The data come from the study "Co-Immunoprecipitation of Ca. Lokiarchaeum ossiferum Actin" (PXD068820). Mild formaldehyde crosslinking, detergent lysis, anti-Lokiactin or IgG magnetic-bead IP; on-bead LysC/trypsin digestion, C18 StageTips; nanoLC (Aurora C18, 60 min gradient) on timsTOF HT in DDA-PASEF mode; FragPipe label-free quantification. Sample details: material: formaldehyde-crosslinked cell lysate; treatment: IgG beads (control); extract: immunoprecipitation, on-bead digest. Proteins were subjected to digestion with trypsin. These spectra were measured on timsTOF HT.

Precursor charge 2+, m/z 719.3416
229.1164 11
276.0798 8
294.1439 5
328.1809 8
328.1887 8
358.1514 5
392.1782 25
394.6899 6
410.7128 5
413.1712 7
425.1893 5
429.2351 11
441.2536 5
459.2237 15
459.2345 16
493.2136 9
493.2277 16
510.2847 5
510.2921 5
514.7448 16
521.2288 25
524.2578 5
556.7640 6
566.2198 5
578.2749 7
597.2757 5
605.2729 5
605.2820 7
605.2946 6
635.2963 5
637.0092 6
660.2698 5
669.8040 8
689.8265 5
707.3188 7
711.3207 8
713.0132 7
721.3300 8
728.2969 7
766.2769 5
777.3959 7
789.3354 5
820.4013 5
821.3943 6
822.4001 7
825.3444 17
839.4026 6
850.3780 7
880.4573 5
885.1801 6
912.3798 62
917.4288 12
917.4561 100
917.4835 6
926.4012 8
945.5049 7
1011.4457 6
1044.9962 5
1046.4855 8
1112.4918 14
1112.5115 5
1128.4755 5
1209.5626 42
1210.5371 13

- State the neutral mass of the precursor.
  The calculation (m/z − 1.00728) × 2 returns 1436.669 Da.

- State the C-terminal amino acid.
  Lysine (K)

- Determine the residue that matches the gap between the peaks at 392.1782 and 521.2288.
  The observed gap, 129.0506, agrees with the residue mass of glutamate (E), 129.0426.

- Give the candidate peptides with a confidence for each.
  - VEYEPIEMYHK [near certain]

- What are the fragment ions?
  - 229.1164: b(2)
- 392.1782: b(3)
- 459.2345: y(7)(2+)
- 493.2277: a(4)
- 514.7448: y(8)-H2O(2+)
- 521.2288: b(4)
- 578.2749: y(4)
- 605.2820: y(9)(2+)
- 669.8040: y(10)(2+)
- 707.3188: y(5)
- 820.4013: y(6)
- 917.4561: y(7)
- 1046.4855: y(8)
- 1209.5626: y(9)

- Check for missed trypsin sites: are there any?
  None were missed.